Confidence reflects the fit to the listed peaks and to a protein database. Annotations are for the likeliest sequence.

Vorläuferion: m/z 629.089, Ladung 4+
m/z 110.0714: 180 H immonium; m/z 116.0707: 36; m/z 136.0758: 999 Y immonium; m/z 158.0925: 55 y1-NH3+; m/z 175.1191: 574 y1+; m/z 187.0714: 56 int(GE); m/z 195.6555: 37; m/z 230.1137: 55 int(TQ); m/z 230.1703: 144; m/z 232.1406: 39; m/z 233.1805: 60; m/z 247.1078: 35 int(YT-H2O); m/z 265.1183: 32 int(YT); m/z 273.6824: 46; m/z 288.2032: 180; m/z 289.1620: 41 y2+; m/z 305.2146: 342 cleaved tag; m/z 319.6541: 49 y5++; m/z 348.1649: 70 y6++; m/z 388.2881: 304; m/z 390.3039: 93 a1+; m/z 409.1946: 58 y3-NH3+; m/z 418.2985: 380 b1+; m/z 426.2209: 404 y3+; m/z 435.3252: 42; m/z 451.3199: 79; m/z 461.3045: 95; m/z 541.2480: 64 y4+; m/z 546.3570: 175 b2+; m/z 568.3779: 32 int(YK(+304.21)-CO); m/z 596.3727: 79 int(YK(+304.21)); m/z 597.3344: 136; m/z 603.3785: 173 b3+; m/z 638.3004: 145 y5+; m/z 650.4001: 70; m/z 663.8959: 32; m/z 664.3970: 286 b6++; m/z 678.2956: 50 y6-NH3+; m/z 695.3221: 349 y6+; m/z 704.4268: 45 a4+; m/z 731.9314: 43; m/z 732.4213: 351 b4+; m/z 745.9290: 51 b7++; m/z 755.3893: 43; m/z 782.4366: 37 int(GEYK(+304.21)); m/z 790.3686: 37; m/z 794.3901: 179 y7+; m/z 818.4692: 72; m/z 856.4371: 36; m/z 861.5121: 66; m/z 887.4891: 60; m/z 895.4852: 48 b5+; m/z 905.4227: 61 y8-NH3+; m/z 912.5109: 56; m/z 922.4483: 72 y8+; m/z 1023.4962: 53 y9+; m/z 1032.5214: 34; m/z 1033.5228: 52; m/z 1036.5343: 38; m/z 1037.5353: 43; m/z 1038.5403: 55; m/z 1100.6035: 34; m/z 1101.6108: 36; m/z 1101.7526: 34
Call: (+304.21)-IQGEYK(+304.21)YTQVGPDHNR (99%)
Mods: a TMTpro tag on the N-terminus and a TMTpro tag on K6 | Molecular formula: C99[13C]14H175N27[15N]4O33 | Explained intensity: 74% | Source protein: ATP-dependent RNA helicase A (DHX9, Q08211) | Protein positions: 194-209 | Taxon: Homo sapiens | Order not shown by the fragments: none

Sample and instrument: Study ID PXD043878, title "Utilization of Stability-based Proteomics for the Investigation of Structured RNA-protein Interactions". Material from Homo sapiens was analysed. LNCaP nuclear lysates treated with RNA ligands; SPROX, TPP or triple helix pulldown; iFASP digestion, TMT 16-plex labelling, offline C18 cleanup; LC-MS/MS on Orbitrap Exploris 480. Sample conditions: strain: LNCaP; material: nuclear lysate. Proteolysis was carried out with trypsin. Mass spectrometer: Orbitrap Exploris 480. Fragmentation method: HCD.